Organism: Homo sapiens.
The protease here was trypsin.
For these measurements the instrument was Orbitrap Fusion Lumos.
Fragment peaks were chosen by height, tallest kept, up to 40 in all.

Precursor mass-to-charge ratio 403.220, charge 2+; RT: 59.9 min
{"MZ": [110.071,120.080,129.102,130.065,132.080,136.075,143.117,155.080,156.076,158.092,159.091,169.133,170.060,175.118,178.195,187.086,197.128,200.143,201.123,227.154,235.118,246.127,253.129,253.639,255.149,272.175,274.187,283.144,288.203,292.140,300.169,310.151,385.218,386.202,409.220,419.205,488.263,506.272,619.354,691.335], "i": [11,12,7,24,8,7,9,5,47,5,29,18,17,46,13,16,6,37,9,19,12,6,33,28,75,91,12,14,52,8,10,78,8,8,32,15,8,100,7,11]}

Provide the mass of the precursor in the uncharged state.
Take the m/z, subtract 1.00728, multiply what remains by 2, and you get 804.425 Da.

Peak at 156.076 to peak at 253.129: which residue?
Gap 97.053: proline (P), residue mass 97.053.

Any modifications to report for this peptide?
Modifications to report: none.

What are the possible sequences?
WLPVGPH
ID confidence: 99%
Other possibilities: none

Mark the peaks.
imm H (110.07) | internal GP (155.08) | y1 (156.08) | imm W (159.09) | internal PV-CO (169.13) | internal PV (197.13) | y2-H2O (235.12) | y2 (253.13) | y5++ (253.64) | a2 (272.18) | y3-H2O (292.14) | b2 (300.17) | y3 (310.15) | y4 (409.22) | y5 (506.27) | y6 (619.35)